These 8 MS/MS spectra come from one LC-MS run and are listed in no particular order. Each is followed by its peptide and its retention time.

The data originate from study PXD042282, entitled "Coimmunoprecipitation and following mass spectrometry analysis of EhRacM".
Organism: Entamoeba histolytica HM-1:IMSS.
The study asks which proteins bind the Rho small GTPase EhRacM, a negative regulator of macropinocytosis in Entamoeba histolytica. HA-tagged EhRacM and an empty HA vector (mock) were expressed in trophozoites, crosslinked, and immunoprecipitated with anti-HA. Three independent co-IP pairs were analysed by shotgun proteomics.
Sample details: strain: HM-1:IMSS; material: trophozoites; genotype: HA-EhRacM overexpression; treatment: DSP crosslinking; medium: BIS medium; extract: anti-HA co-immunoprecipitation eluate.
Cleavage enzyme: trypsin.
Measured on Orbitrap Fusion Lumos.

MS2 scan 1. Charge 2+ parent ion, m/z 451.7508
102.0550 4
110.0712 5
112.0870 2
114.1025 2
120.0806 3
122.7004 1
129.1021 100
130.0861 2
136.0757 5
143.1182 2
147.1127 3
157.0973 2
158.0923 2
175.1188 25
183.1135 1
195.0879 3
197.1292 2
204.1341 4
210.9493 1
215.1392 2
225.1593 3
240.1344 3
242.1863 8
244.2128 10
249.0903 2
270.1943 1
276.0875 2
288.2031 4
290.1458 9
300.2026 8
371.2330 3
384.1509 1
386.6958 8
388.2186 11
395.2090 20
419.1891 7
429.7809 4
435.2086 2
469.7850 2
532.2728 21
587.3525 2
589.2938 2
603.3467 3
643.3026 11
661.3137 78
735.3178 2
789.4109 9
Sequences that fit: {"LKELEDR": "almost certain, 99%"}
Interpreted peaks: 102.0550: imm(E), 112.0870: imm(R-NH3), 158.0923: y1-NH3, 175.1188: y1, 225.1593: b2-NH3, 242.1863: b2, 290.1458: y2, 371.2330: b3, 386.6958: y6-NH3^2, 395.2090: y6^2, 419.1891: y3, 532.2728: y4, 643.3026: y5-H2O, 661.3137: y5, 789.4109: y6
Eluted at 24.0 min

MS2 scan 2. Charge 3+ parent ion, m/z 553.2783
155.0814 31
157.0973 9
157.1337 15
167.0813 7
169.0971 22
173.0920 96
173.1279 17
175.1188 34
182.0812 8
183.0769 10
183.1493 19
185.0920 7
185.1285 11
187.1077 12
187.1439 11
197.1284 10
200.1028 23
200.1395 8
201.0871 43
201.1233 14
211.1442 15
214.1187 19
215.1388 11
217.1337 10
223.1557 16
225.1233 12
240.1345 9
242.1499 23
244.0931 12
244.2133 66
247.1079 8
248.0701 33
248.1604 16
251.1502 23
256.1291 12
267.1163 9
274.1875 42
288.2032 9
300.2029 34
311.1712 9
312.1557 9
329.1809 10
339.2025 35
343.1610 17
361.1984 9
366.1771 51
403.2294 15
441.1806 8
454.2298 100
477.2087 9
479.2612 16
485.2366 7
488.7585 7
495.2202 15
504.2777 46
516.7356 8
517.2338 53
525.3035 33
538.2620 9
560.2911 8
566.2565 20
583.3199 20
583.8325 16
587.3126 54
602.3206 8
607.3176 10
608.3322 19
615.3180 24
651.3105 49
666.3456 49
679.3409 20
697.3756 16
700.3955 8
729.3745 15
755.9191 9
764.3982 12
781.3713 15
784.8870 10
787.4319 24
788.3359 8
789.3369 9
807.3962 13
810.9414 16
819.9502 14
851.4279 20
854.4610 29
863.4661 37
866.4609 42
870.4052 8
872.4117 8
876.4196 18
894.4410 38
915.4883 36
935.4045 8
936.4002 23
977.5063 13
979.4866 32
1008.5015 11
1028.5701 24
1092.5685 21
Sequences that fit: {"AEDIHIQSLM[Oxidation]TEVR": "almost certain, 99%"}
Interpreted peaks: 173.0920: a2, 175.1188: y1, 183.0769: b2-H2O, 201.0871: b2, 274.1875: y2, 311.1712: internal-IQS-H2O, 329.1809: internal-IQS, 366.1771: internal-DIH, 403.2294: y3, 479.2612: internal-DIHI, 495.2202: internal-EDIH, 504.2777: y4, 538.2620: a5, 566.2565: b5, 583.3199: y10-CH4SO^2, 587.3126: y5-CH4SO, 615.3180: y10^2, 651.3105: y5, 679.3409: b6, 697.3756: y12-CH4SO^2, 700.3955: y6-CH4SO, 729.3745: y12^2, 764.3982: y6, 784.8870: y13-H2O^2, 787.4319: y7-CH4SO, 807.3962: b7, 851.4279: y7, 876.4196: b8-H2O, 915.4883: y8-CH4SO, 979.4866: y8, 1028.5701: y9-CH4SO, 1092.5685: y9
Eluted at 52.8 min

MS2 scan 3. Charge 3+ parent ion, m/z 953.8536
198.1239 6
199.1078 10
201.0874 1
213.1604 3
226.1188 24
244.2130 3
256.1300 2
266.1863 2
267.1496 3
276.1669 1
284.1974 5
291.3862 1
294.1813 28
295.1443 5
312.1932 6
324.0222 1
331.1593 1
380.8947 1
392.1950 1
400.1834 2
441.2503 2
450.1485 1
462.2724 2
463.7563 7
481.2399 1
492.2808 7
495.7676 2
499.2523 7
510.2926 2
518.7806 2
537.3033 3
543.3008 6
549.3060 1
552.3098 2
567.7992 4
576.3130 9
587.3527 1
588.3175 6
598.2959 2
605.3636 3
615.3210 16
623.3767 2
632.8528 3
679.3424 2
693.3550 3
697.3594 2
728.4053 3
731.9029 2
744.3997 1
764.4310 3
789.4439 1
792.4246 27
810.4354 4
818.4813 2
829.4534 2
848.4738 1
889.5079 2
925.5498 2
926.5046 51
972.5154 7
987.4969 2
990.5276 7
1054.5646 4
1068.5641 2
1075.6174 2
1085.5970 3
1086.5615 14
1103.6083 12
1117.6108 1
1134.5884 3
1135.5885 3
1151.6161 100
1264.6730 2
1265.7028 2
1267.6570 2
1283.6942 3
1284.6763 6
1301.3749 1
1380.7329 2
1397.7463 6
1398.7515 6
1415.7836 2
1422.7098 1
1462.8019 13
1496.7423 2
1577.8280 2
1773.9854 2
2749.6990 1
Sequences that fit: {"FFPPVPASSGVPTLPTIPQPTLPNQTR": "almost certain, 99%"}
Interpreted peaks: 198.1239: internal-PQ-CO, 199.1078: internal-PT, 226.1188: internal-PQ, 256.1300: internal-PAS, 267.1496: a2, 276.1669: y2, 294.1813: internal-PPV, 295.1443: b2, 312.1932: internal-PTL, 331.1593: internal-SSGV, 392.1950: b3, 400.1834: internal-PASSG, 441.2503: internal-FPPV, 462.2724: internal-PPVPA, 463.7563: y8^2, 499.2523: internal-PASSGV, 510.2926: internal-PTLPT, 518.7806: y9-H2O^2, 537.3033: internal-PTIPQ, 549.3060: internal-PPVPAS, 567.7992: y10-NH3^2, 576.3130: y10^2, 588.3175: b5, 598.2959: y5-NH3, 615.3210: y5, 623.3767: internal-PTLPTI, 632.8528: y11^2, 728.4053: y6, 731.9029: y13^2, 829.4534: y7, 926.5046: y8, 987.4969: b10, 1054.5646: y9, 1086.5615: b11, 1134.5884: y10-NH3, 1135.5885: y10-NH3+i, 1151.6161: y10, 1397.7463: b14, 1398.7515: b14+i, 1462.8019: y13, 1577.8280: b16-H2O, 1773.9854: y16
Eluted at 84.1 min

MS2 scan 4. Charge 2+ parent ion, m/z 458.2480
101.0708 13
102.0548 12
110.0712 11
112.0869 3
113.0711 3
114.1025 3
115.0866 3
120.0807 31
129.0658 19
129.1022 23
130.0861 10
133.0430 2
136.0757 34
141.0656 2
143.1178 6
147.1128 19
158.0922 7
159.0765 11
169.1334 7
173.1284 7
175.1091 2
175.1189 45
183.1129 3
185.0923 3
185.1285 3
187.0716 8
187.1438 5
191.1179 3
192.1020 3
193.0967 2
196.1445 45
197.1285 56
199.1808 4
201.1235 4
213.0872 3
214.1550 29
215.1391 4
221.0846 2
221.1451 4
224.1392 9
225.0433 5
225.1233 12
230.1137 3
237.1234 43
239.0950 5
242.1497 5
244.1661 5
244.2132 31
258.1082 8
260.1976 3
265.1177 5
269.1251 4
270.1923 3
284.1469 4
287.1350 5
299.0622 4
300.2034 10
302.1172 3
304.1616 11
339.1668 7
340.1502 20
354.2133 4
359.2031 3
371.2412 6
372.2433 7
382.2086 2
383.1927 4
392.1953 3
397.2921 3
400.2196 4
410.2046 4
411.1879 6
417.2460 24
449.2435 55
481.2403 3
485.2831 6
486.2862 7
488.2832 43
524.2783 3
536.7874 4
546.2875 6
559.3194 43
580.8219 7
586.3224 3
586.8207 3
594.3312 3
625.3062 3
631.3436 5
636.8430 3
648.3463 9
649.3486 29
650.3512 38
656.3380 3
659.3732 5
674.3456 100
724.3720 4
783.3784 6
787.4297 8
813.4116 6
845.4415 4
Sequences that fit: {"QIDAALER": "almost certain, 99%"}
Interpreted peaks: 101.0708: a1, 102.0548: imm(E), 112.0869: imm(R-NH3), 158.0922: y1-NH3, 159.0765: internal-DA-CO, 175.1189: y1, 185.1285: internal-AL, 187.0716: internal-DA, 214.1550: a2, 224.1392: b2-H2O, 225.1233: b2-NH3, 242.1497: b2, 258.1082: internal-DAA, 287.1350: y2-NH3, 304.1616: y2, 339.1668: b3-H2O, 340.1502: b3-NH3, 400.2196: y3-NH3, 410.2046: b4-H2O, 411.1879: b4-NH3, 417.2460: y3, 449.2435: prec-H2O^2, 481.2403: b5-H2O, 488.2832: y4, 559.3194: y5, 656.3380: y6-H2O, 674.3456: y6, 787.4297: y7
Eluted at 36.8 min

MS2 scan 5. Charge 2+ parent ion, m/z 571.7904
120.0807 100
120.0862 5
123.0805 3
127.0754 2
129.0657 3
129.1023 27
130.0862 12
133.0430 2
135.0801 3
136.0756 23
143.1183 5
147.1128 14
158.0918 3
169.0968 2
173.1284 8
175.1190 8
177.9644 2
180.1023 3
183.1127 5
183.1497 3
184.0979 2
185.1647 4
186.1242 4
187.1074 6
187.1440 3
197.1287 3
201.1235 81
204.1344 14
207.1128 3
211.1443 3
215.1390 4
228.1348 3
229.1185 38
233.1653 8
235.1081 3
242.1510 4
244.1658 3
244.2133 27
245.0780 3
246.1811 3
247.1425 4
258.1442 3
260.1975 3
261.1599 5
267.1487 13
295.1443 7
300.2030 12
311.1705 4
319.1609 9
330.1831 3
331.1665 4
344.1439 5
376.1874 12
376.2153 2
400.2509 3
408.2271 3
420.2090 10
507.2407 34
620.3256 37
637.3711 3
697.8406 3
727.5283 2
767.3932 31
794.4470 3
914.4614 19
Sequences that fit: {"DLFFISTDGK": "almost certain, 99%"}
Interpreted peaks: 120.0807: imm(F), 129.1023: y1-H2O, 130.0862: y1-NH3, 147.1128: y1, 186.1242: y2-H2O, 187.1074: y2-NH3, 201.1235: a2, 204.1344: y2, 229.1185: b2, 233.1653: internal-LF-CO, 261.1599: internal-LF, 267.1487: internal-FF-CO, 295.1443: internal-FF, 319.1609: y3, 376.1874: b3, 408.2271: internal-LFF, 420.2090: y4, 507.2407: y5, 620.3256: y6, 767.3932: y7, 914.4614: y8
Eluted at 73.8 min

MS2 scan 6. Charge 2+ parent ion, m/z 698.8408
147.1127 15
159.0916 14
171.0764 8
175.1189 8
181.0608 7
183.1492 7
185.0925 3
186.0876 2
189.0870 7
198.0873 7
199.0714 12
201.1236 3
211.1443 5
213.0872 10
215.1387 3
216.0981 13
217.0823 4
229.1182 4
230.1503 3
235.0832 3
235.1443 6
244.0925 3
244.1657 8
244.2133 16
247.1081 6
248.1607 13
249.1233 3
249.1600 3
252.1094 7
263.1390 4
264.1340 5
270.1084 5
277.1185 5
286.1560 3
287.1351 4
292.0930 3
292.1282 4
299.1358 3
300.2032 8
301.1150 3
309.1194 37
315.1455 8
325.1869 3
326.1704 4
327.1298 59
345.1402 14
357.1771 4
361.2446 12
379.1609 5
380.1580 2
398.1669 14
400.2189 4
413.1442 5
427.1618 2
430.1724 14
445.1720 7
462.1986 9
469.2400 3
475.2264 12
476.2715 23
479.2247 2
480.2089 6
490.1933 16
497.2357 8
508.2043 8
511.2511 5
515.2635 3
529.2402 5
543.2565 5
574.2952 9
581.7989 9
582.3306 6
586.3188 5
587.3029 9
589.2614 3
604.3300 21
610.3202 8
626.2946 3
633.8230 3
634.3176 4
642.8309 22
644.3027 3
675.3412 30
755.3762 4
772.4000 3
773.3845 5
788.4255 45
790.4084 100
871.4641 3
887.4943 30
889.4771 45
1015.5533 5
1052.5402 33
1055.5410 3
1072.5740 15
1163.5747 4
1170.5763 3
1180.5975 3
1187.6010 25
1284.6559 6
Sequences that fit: {"ESQYVWQDLTK": "almost certain, 99%"}
Interpreted peaks: 147.1127: y1, 159.0916: imm(W), 189.0870: a2, 198.0873: internal-SQ-H2O, 199.0714: b2-H2O, 201.1236: internal-DL-CO, 215.1387: internal-LT, 216.0981: internal-SQ, 217.0823: b2, 229.1182: internal-DL, 230.1503: y2-H2O, 235.1443: internal-YV-CO, 244.0925: internal-QD, 248.1607: y2, 263.1390: internal-YV, 264.1340: internal-QY-CO, 286.1560: internal-VW, 292.1282: internal-QY, 315.1455: internal-WQ, 327.1298: b3-H2O, 345.1402: b3, 357.1771: internal-QDL, 361.2446: y3, 379.1609: internal-SQY, 430.1724: internal-WQD, 476.2715: y4, 480.2089: a4, 490.1933: b4-H2O, 508.2043: b4, 529.2402: internal-VWQD, 543.2565: internal-WQDL, 581.7989: y9-H2O^2, 586.3188: y5-H2O, 587.3029: y5-NH3, 589.2614: b5-H2O, 604.3300: y5, 634.3176: y10^2, 772.4000: y6-H2O, 773.3845: y6-NH3, 790.4084: y6, 871.4641: y7-H2O, 889.4771: y7, 1052.5402: y8, 1163.5747: y9-NH3, 1180.5975: y9
Eluted at 65.5 min

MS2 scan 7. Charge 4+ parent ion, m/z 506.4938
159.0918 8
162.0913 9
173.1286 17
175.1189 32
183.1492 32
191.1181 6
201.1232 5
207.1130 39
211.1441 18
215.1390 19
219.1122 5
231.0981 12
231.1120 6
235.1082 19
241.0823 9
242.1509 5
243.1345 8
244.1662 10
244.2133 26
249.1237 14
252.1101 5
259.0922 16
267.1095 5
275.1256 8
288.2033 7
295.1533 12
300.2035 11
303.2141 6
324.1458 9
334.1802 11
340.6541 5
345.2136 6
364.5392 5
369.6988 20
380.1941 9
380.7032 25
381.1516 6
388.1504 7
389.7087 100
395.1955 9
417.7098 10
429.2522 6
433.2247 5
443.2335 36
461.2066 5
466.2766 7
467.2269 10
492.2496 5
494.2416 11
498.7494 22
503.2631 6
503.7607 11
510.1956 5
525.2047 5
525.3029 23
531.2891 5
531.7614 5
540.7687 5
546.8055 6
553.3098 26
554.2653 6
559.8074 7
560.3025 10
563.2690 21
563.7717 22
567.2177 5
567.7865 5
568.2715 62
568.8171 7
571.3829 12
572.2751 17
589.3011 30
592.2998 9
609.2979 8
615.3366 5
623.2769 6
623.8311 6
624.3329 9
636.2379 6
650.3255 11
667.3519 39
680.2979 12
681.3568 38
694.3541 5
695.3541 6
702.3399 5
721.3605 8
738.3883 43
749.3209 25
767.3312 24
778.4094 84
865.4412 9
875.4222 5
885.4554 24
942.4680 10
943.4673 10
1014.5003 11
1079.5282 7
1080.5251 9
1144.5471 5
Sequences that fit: {"IEHNEGSLEEFANSYKR": "almost certain, 99%"}
Interpreted peaks: 175.1189: y1, 215.1390: a2, 243.1345: b2, 303.2141: y2, 334.1802: y5^2, 340.6541: b6^2, 369.6988: y6^2, 380.1941: b3, 381.1516: internal-EHN, 443.2335: y7^2, 466.2766: y3, 498.7494: y8-H2O^2, 510.1956: internal-EHNE, 553.3098: y4, 563.2690: y9-H2O^2, 563.7717: y9-H2O^2+i, 572.2751: y9^2, 623.2769: b5, 650.3255: y5-NH3, 667.3519: y5, 680.2979: b6, 721.3605: y6-NH3, 738.3883: y6, 749.3209: b7-H2O, 767.3312: b7, 885.4554: y7, 1014.5003: y8
Likely interfering peptide: FSPLTYER (2+), giving 235.1082: b2, 467.2269: y3, 568.2715: y4, 681.3568: y5, 778.4094: y6, 865.4412: y7
Eluted at 52.0 min

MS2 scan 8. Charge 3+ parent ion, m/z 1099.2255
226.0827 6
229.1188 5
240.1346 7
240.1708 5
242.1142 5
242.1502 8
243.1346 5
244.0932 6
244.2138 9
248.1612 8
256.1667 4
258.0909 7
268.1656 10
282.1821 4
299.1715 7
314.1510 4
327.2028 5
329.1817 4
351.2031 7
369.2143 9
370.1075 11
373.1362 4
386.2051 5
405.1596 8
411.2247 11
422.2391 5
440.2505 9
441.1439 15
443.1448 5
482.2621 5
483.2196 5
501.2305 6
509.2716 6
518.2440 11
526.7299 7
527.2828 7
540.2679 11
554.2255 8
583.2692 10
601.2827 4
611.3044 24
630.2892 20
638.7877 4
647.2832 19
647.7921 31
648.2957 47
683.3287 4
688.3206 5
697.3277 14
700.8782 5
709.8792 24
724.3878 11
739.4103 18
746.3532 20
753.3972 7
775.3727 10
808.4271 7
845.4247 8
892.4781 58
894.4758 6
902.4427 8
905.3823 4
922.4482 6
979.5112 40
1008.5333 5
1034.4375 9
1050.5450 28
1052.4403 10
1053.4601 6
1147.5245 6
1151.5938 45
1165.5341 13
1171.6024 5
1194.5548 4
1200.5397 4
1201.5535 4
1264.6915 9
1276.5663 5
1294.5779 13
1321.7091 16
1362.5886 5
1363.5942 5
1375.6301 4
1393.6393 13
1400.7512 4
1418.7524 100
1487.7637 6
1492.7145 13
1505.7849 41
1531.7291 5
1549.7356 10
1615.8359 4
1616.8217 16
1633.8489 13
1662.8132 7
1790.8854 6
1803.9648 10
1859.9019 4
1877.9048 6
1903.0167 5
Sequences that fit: {"ENEKFPC[Carbamidomethyl]FIEVVGIQSPGLTASPAIAEYTK": "almost certain, 99%"}
Interpreted peaks: 226.0827: b2-H2O, 229.1188: internal-EV, 242.1142: b4-H2O^2, 242.1502: internal-IQ, 243.1346: internal-IE, 244.0932: b2, 248.1612: y2, 256.1667: internal-VVG, 258.0909: internal-PC[Carbamidomethyl], 268.1656: internal-PGL, 282.1821: internal-PAI, 299.1715: internal-GIQ, 329.1817: internal-IQS, 369.2143: internal-PGLT, 373.1362: b3, 386.2051: internal-GIQS, 405.1596: internal-FPC[Carbamidomethyl], 411.2247: y3, 440.2505: internal-PGLTA, 482.2621: internal-PAIAE, 483.2196: b4-H2O, 501.2305: b4, 518.2440: internal-PC[Carbamidomethyl]FI, 526.7299: b8^2, 527.2828: internal-PGLTAS, 540.2679: y4, 583.2692: b9^2, 611.3044: y5, 630.2892: b5-H2O, 638.7877: b10-H2O^2, 647.2832: internal-PC[Carbamidomethyl]FIE, 647.7921: b10^2, 648.2957: b5, 688.3206: b11-H2O^2, 697.3277: b11^2, 700.8782: y14-H2O^2, 709.8792: y14^2, 724.3878: y6, 746.3532: internal-PC[Carbamidomethyl]FIEV, 753.3972: y15^2, 775.3727: b13^2, 808.4271: y16-H2O^2, 892.4781: y8, 905.3823: b7, 979.5112: y9, 1034.4375: b8-H2O, 1050.5450: y10, 1147.5245: b9-H2O, 1151.5938: y11, 1165.5341: b9, 1276.5663: b10-H2O, 1294.5779: b10, 1321.7091: y13, 1375.6301: b11-H2O, 1393.6393: b11, 1400.7512: y14-H2O, 1418.7524: y14, 1487.7637: y15-H2O, 1492.7145: b12, 1505.7849: y15, 1531.7291: b13-H2O, 1549.7356: b13, 1615.8359: y16-H2O, 1616.8217: y16-NH3, 1633.8489: y16, 1662.8132: b14, 1790.8854: b15, 1803.9648: y18, 1859.9019: b16-H2O, 1877.9048: b16, 1903.0167: y19
Eluted at 83.2 min